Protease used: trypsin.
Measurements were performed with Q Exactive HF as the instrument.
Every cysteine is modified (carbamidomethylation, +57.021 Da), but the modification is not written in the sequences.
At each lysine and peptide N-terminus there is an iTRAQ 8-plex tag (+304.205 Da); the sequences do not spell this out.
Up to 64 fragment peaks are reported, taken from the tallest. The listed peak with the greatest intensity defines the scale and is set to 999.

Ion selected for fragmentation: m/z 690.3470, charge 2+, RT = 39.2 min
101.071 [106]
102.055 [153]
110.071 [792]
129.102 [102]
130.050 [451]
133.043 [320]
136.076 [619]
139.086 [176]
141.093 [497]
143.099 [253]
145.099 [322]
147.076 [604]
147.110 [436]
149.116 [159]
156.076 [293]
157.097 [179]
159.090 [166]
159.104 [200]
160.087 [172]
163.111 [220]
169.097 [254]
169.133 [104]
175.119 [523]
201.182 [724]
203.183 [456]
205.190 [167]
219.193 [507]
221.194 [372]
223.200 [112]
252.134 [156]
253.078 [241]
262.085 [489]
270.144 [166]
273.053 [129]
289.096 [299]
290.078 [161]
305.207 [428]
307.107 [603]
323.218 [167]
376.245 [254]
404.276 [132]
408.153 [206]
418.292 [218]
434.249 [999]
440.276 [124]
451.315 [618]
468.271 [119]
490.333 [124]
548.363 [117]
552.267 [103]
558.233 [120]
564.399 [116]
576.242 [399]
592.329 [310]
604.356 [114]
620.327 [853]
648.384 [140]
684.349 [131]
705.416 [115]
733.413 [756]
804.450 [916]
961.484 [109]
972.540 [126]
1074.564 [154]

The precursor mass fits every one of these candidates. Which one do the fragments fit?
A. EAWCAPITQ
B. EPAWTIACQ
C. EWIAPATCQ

Answer: C (EWIAPATCQ).

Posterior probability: 0.99
Matched peaks: 101.071 (imm(Q)), 102.055 (imm(E)), 130.050 (y1-NH3+), 133.043 (imm(C(cam))), 147.076 (y1+), 159.090 (imm(W)), 252.134 (int. PAT-H2O), 270.144 (int. PAT), 289.096 (y2-H2O+), 290.078 (y2-NH3+), 307.107 (y2+), 408.153 (y3+), 434.249 (b1+), 558.233 (y5-H2O+), 576.242 (y5+), 592.329 (a2+), 620.327 (b2+), 705.416 (a3+), 733.413 (b3+), 804.450 (b4+), 972.540 (b6+)